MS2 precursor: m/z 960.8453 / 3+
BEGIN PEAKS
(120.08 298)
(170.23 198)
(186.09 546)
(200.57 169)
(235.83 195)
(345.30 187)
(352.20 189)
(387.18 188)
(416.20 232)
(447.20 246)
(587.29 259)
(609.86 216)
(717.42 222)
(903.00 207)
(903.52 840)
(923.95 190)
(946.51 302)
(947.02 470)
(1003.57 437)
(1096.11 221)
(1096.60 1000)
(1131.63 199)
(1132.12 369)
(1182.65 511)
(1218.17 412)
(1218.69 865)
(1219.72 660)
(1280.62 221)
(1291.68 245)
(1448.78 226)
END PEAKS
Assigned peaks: immonium F 120.08, b2 186.09, b4 447.20, y11++ 609.86, y7 717.42, y16++ 903.00, y17++ 946.51, y17++ M+1 947.02, y20++ 1096.11, y21++ 1131.63, y21++ M+1 1132.12
Sequence: NANFATAGELSPLFNDPYLKTIGLGTR
Confidence: 90%
Runners-up: none found
Modified residues: none
Formula: C130H202N34O40
Monoisotopic mass: 2879.4818 Da
Precursor mass error: +11.2 ppm
Bonds covered: 8 of 26
From protein: Homocysteine biosynthesis enzyme sulfur-incorporation domain-containing protein (C3Y92_19940, A0A4P6HRB6)
Protein positions: 196-222

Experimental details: Experimental condition: material: cells; genotype: wild type; treatment: electron donor: ethanol; dose: 20 mM; medium: sulfate basal medium with cobalt and vitamin B12; time: mid-exponential phase. Digestion enzyme: trypsin. Fragmentation: HCD; instrument: Orbitrap Exploris 480.